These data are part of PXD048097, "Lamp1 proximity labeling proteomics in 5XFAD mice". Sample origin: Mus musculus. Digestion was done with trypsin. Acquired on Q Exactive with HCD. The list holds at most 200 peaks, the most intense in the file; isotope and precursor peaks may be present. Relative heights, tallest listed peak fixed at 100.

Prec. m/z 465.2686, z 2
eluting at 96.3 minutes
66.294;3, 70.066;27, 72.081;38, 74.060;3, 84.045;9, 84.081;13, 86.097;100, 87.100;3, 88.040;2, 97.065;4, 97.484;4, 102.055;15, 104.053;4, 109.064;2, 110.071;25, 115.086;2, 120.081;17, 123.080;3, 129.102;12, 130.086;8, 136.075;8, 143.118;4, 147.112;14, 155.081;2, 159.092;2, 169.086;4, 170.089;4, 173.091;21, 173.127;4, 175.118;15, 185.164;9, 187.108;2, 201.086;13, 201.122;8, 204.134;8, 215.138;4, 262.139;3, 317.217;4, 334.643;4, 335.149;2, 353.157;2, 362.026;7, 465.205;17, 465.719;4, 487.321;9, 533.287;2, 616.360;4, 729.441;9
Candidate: AELEGLLGK
ID confidence: confident, 99%
Modified residues: none
Molecular formula: C41H72N10O14
Error: -0.3 ppm
Cleavages seen: 6 of 8
From protein: NAD(P)H pyrophosphatase NUDT13, mitochondrial (Nudt13, Q8JZU0)
Organism: Mus musculus
Precursor neutral mass: 928.523 Da
Stretches of unproven order: A1-E2, G5-L6
Identified fragments: imm E-H2O at 84.045 | imm K-NH3 at 84.081 | imm L/I at 86.097 | imm L/I isotope at 87.100 | imm E at 102.055 | y1-H2O at 129.102 | y1-NH3 at 130.086 | y1 at 147.112 | a2 at 173.091 | y2-NH3 at 187.108 | b2 at 201.086 | y2 at 204.134 | y3 at 317.217 | y5 at 487.321 | y6 at 616.360 | y7 at 729.441